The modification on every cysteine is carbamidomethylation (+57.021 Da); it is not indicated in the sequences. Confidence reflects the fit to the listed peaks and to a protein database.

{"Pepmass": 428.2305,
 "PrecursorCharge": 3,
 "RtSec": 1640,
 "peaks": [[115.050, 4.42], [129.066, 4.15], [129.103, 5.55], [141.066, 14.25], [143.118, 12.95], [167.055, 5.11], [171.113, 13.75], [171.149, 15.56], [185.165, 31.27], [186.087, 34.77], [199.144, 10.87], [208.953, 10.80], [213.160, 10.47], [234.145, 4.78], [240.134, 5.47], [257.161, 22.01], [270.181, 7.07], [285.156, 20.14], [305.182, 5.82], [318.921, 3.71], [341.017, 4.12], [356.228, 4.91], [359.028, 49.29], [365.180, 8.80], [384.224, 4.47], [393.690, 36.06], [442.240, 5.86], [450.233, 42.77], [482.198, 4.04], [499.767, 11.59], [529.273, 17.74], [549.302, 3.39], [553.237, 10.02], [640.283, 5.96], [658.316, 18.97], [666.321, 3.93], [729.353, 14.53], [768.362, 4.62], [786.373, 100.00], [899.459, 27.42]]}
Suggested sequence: GGAVVLGAESHASK
Confidence: 0.99
Other candidates: none
Intensity explained: 81%; From protein: Syntaxin-5 (STX5, Q13190); Residues: 228-241; Neutral mass: 1281.670 Da
Labelled peaks:
115.050	b2
129.066	int. GA
129.103	y1-H2O
143.118	int. AV-CO
171.113	int. AV
171.149	int. VV-CO
185.165	int. VL-CO
186.087	b3
199.144	int. VV
213.160	int. VL
234.145	y2
257.161	a4
270.181	int. AVV
285.156	b4
305.182	y3
356.228	a5
365.180	y7++
384.224	b5
393.690	y8++
442.240	y4
450.233	y9++
499.767	y10++
529.273	y5
549.302	y11++
658.316	y6
729.353	y7
768.362	y8-H2O
786.373	y8
899.459	y9

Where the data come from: Source species: Homo sapiens. Fragmentation was carried out by HCD.